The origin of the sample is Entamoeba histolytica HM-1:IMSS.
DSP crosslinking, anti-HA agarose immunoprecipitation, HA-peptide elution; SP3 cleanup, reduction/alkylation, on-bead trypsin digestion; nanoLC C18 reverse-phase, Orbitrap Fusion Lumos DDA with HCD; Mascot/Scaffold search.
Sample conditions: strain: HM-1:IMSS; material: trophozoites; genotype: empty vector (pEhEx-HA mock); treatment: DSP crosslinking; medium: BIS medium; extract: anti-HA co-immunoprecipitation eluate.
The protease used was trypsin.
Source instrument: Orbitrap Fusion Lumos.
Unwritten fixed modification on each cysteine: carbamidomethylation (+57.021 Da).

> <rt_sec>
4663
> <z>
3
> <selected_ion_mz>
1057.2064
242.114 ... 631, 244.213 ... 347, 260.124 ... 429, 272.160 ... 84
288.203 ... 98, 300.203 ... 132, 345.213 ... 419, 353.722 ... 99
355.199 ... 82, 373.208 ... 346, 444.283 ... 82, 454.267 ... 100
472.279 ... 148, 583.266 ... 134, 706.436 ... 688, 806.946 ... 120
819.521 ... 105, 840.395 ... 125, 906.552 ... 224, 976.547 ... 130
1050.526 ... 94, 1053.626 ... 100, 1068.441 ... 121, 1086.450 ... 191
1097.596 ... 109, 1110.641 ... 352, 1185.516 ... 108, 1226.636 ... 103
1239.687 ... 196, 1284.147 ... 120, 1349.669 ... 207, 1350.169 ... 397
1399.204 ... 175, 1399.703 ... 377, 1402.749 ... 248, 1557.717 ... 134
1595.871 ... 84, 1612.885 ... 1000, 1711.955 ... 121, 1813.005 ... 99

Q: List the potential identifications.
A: TTGIVMDSGDGVSHTVPIYEGFSLPHAILR (prob. 0.99)

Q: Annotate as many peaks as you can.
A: 242.114 is b3-H2O, 260.124 is b3, 272.160 is int(TGI), 288.203 is y2, 345.213 is a4, 353.722 is y6^2, 355.199 is b4-H2O, 373.208 is b4, 444.283 is a5, 454.267 is b5-H2O, 472.279 is b5, 706.436 is y6, 806.946 is y14^2, 819.521 is y7, 906.552 is y8, 1053.626 is y9, 1110.641 is y10, 1226.636 is y23^2, 1239.687 is y11, 1284.147 is y24^2, 1399.204 is y26^2, 1399.703 is y26^2 isotope, 1402.749 is y12, 1557.717 is b16, 1595.871 is y14-NH3, 1612.885 is y14, 1711.955 is y15, 1813.005 is y16

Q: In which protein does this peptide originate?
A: Actin (EHI_107290, P11426), residues 149 to 178 (shared; other genes: 1).

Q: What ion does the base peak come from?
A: m/z 1612.885 represents y14, namely the last 14 residues (PIYEGFSLPHAILR), charge 1+.

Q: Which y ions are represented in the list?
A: y2, y6, y7, y8, y9, y10, y11, y12, y14, y15, y16, y23, y24 and y26.